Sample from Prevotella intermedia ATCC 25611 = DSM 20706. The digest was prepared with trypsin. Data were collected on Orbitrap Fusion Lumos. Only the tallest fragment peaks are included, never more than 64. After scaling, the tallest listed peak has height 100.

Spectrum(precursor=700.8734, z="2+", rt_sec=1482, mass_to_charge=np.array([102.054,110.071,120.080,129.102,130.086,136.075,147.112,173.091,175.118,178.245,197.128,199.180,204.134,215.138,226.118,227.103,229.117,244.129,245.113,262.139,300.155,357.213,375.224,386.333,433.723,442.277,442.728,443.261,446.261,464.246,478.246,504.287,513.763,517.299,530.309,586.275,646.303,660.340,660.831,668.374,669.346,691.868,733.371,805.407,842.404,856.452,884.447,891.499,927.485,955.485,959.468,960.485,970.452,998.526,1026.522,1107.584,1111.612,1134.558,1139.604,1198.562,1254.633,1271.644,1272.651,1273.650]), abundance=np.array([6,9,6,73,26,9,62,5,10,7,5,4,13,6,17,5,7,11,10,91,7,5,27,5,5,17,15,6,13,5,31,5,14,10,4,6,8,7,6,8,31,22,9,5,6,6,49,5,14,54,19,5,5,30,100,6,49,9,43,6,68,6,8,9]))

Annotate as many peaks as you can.
b10 at 1026.522 | y2 at 262.139 | y1-H2O at 129.102 | b12 at 1254.633 | y1 at 147.112 | b9 at 955.485 | b8 at 884.447 | a11 at 1111.612 | b11 at 1139.604 | b9(2+) at 478.246 | a10 at 998.526 | y3 at 375.224 | y1-NH3 at 130.086 | prec-H2O(2+) at 691.868 | y9 at 959.468 | b4 at 442.277 | b8(2+) at 442.728 | b10(2+) at 513.763 | a9 at 927.485 | y4 at 446.261 | y2-H2O at 244.129 | y5 at 517.299 | y2-NH3 at 245.113 | y7 at 733.371 | b6 at 668.374 | LD internal at 229.117 | ALD internal at 300.155 | immonium E at 102.054 | a8 at 856.452 | TL internal at 215.138 | PE internal at 227.103 | y3-H2O at 357.213 | TL-H2O internal at 197.128 | b2 at 173.091 | b8-H2O(2+) at 433.723

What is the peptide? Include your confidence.
- ATLRPESEAALDK 99%

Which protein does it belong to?
OmpA-like domain-containing protein (CUC04_03535, A0A2G9IFM1), residues 545 to 557; number of other genes with the same peptide: 8.

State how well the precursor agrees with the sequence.
The theoretical m/z is 700.8726, which gives an error of +1.1 ppm.

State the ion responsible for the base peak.
m/z 1026.522 corresponds to b10, i.e. the first 10 residues (ATLRPESEAA), charge 1+.

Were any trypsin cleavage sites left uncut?
No, none.